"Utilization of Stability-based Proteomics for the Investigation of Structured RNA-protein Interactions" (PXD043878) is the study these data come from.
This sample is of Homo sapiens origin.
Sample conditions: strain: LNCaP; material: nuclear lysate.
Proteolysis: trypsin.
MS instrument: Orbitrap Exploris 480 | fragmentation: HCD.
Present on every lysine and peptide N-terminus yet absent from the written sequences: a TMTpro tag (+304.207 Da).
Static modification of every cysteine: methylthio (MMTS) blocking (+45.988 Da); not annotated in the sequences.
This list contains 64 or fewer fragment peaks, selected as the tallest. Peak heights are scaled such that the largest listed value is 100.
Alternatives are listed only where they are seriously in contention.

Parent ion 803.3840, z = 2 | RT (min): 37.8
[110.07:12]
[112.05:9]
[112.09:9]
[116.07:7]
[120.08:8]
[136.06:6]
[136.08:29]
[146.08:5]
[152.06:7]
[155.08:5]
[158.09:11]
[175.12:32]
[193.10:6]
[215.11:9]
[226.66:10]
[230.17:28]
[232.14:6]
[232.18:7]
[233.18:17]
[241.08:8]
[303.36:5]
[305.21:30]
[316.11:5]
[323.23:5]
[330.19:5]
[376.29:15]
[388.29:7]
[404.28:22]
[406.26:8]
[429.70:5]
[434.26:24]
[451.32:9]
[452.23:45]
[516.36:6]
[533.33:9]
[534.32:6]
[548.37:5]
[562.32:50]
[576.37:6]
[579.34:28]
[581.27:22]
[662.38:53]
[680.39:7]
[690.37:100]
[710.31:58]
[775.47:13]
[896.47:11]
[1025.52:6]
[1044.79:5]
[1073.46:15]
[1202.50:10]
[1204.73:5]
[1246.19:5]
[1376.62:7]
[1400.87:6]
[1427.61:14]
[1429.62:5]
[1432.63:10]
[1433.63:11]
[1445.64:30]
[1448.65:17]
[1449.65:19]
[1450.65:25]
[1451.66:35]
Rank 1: VEFTDEEGYGR
How sure: firm, 99%
Modified residues: only the fixed ones
Molecular formula: C64[13C]7H105N15[15N]2O25
Mass error: -6.8 ppm
Share of listed intensity explained: 41%
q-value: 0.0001
Protein: Splicing factor 3A subunit 3 (SF3A3, Q12874)
Location: 128-138
Protein's organism: Homo sapiens
Specificity: one end was not made by the enzyme
Assigned peaks:
710.31,y6
662.38,b3-H2O
452.23,y4
175.12,y1
305.21,intact tag
136.08,imm. Y
404.28,b1
581.27,y5
1073.46,y9
376.29,a1
896.47,b5
158.09,y1-NH3
1202.50,y10
533.33,b2
112.09,imm. R-NH3
215.11,y2-NH3
120.08,imm. F
680.39,b3
232.14,y2
1025.52,b6
316.11,internal EEG